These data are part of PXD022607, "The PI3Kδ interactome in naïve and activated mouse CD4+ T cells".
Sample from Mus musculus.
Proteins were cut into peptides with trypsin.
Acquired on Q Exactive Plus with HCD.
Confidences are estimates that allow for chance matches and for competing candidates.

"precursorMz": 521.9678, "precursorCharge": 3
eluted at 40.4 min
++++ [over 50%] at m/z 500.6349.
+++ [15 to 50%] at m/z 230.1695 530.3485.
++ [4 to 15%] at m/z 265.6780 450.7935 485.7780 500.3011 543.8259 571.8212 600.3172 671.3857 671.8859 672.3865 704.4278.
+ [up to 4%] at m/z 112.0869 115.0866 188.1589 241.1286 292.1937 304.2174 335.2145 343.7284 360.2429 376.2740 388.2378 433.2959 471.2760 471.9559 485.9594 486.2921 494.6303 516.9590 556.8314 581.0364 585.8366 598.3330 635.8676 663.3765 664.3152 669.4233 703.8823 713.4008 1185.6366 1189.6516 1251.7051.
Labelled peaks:
376.2740,y1 +K[TMT6plex]
433.2959,y2 +G
530.3485,y3 +P
265.6780,y3^2
343.7284,y4^2 +R
450.7935,y6^2 +LT
388.2378,b2 +[TMT6plex]-GT
664.3152,b4 +M[Oxidation]E
669.4233,y4-NH3
335.2145,y4-NH3^2
471.2760,b3-CH4SO
600.3172,b4-CH4SO
713.4008,b5-CH4SO
360.2429,a2
500.6349,parent-CH4SO^3
112.0869,imm. R-NH3
230.1695,tag ion
Assignment: [TMT6plex]-GTM[Oxidation]ELTRPGK[TMT6plex], firm, 99%
Mods: a TMT 6/10/11-plex tag on the N-terminus, oxidation on M3 and a TMT 6/10/11-plex tag on K10
Bond coverage: 6 of 9
Protein: Protein arginine N-methyltransferase 7 (Prmt7, Q922X9)
Protein positions: 598-607
Precursor neutral mass: 1562.882 Da